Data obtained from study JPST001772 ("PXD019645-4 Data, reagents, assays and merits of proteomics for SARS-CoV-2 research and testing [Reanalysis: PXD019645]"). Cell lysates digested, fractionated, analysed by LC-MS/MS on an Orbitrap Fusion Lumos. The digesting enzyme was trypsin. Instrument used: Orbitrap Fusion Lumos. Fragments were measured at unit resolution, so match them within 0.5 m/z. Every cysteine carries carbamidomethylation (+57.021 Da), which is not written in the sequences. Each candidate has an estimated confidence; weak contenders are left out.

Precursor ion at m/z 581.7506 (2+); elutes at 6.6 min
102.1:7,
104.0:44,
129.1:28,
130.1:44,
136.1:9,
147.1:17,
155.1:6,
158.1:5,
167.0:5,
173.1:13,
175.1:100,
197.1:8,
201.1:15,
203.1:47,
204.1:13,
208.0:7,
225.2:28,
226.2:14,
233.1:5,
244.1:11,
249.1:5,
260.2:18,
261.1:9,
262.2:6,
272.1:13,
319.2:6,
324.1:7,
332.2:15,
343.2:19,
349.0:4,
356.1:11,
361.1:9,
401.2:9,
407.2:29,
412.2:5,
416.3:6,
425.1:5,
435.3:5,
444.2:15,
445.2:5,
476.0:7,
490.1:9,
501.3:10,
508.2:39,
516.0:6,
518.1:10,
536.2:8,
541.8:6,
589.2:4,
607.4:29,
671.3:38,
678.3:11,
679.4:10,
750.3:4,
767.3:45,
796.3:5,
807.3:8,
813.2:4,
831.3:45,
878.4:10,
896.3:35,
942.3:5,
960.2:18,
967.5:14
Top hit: MAECYTM(ox)LK - 0.99
Mods: oxidation on M7; Calculated mass: 1161.4868 Da; Intensity explained: 41%; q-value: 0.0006; Neutral mass: 1161.487 Da
Fragment ions:
102.1:7 = ?,
104.0:44 = ?,
129.1:28 = y1-H2O,
130.1:44 = ?,
136.1:9 = Imm-Y,
147.1:17 = y1,
155.1:6 = ?,
158.1:5 = ?,
167.0:5 = ?,
173.1:13 = ?,
175.1:100 = a2,
197.1:8 = ?,
201.1:15 = ?,
203.1:47 = b2,
204.1:13 = ?,
208.0:7 = ?,
225.2:28 = ?,
226.2:14 = ?,
233.1:5 = ?,
244.1:11 = ?,
249.1:5 = ?,
260.2:18 = y2,
261.1:9 = ?,
262.2:6 = ?,
272.1:13 = ?,
319.2:6 = ?,
324.1:7 = ?,
332.2:15 = b3,
343.2:19 = ?,
349.0:4 = ?,
356.1:11 = ?,
361.1:9 = ?,
401.2:9 = ?,
407.2:29 = y3,
412.2:5 = ?,
416.3:6 = y6^2,
425.1:5 = ?,
435.3:5 = ?,
444.2:15 = ?,
445.2:5 = ?,
476.0:7 = ?,
490.1:9 = ?,
501.3:10 = ?,
508.2:39 = y4,
516.0:6 = ?,
518.1:10 = ?,
536.2:8 = ?,
541.8:6 = ?,
589.2:4 = ?,
607.4:29 = ?,
671.3:38 = y5,
678.3:11 = ?,
679.4:10 = ?,
750.3:4 = ?,
767.3:45 = ?,
796.3:5 = ?,
807.3:8 = ?,
813.2:4 = ?,
831.3:45 = y6,
878.4:10 = ?,
896.3:35 = ?,
942.3:5 = y7-H2O,
960.2:18 = y7,
967.5:14 = ?